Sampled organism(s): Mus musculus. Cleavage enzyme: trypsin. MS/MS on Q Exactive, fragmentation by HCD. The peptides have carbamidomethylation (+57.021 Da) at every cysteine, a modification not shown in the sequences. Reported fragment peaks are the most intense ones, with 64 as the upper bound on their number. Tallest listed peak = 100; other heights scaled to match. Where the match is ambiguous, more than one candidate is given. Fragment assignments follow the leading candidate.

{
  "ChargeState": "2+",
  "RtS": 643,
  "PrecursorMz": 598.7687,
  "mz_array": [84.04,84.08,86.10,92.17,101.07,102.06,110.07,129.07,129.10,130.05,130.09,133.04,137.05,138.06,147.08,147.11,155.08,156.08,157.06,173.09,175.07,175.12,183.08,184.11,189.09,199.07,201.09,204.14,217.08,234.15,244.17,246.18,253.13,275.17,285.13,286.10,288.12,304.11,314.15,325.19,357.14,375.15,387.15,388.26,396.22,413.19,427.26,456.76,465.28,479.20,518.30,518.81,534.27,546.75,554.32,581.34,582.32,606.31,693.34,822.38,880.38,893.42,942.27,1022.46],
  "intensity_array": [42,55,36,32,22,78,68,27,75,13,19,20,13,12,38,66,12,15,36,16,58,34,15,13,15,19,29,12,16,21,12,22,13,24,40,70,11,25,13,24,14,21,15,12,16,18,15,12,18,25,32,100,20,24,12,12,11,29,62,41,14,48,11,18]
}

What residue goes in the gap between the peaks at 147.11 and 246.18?
With a residue mass of 99.07, valine (V) matches the gap of 99.07.

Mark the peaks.
147.11	y1 +K
246.18	y2 +V
606.31	y6
693.34	y7 +S
822.38	y8 +E
893.42	y9 +A
1022.46	y10 +E
175.07	b2 +SS
304.11	b3 +E
375.15	b4 +A
129.10	y1-H2O
130.09	y1-NH3
157.06	b2-H2O
286.10	b3-H2O
357.14	b4-H2O
147.08	a2
288.12	int SEA
84.04	E-H2O immonium
84.08	K-NH3 immonium
102.06	E immonium

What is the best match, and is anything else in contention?
SSEAESGSSEVK
Confidence in the match: 0.99

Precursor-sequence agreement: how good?
That is an error of +2.0 ppm, since the calculated m/z is 598.7675.